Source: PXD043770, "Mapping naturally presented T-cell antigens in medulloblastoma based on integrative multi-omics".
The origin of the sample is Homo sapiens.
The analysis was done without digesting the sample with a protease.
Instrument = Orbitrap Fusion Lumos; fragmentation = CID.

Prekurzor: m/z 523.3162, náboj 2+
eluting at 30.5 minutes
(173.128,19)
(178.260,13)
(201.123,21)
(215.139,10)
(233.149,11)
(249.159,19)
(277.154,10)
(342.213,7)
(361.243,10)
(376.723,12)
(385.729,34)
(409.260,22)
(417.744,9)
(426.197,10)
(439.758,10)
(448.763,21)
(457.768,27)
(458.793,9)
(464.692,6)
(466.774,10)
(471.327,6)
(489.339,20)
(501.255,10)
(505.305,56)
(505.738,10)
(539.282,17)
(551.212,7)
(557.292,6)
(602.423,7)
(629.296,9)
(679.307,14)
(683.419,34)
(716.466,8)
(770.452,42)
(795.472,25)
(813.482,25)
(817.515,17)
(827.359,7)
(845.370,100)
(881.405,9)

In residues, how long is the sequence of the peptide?
Number of residues: 9.

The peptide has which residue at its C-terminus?
Leucine or isoleucine (L/I)

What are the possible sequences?
  EVTNIKKTL (prob. 99%)

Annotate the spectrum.
ion	m/z
y(2)+	233.149
y(3)+	361.243
y(4)+	489.339
y(5)+	602.423
y(6)+	716.466
y(7)+	817.515
y(7)++	409.260
y(8)++	458.793
b(5)+	557.292
b(7)+	813.482
b(8)++	457.768
y(2)-H2O+	215.139
y(4)-H2O+	471.327
b(4)-H2O+	426.197
b(5)-H2O+	539.282
b(7)-H2O+	795.472
b(8)-H2O++	448.763
a(2)+	201.123

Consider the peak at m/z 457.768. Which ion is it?
The peak at m/z 457.768 is b(8)++: the first 8 residues (EVTNIKKT), charge 2+.

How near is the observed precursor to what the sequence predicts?
Calc. m/z 523.3162, error -0.1 ppm.

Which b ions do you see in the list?
b5, b7 and b8.

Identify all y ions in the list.
y2, y3, y4, y5, y6, y7 and y8.